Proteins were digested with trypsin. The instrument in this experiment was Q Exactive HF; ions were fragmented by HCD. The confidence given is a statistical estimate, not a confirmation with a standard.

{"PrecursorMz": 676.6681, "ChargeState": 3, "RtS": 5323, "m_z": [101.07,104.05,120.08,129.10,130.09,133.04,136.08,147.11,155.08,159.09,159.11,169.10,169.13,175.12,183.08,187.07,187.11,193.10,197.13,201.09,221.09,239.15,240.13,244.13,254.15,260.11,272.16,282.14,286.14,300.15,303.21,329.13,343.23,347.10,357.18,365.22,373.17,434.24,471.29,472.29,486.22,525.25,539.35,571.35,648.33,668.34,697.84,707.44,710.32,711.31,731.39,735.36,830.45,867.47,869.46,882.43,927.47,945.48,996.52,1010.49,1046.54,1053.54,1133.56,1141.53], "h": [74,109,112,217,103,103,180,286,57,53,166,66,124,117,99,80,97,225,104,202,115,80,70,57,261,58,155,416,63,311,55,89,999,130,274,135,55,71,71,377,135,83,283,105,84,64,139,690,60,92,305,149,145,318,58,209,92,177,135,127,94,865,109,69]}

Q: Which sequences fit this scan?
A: QKFETPGVMQFSSEEKR, 99%

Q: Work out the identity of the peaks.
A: a1 (101.07), imm M (104.05), b2-18^2 (120.08), y1 (175.12), b2-18 (239.15), b2-17 (240.13), y2 (303.21), y5 (648.33), y12^2 (697.84), y6 (735.36), b8-18 (869.46), y7 (882.43), y8 (1010.49), y9 (1141.53)
Probable co-eluting peptide: GYSTDVC[+57.0215]VPISR [z=2] - b2 (221.09), y4 (472.29), y5 (571.35), y6 (731.39), y7 (830.45), y8 (945.48), y10 (1133.56)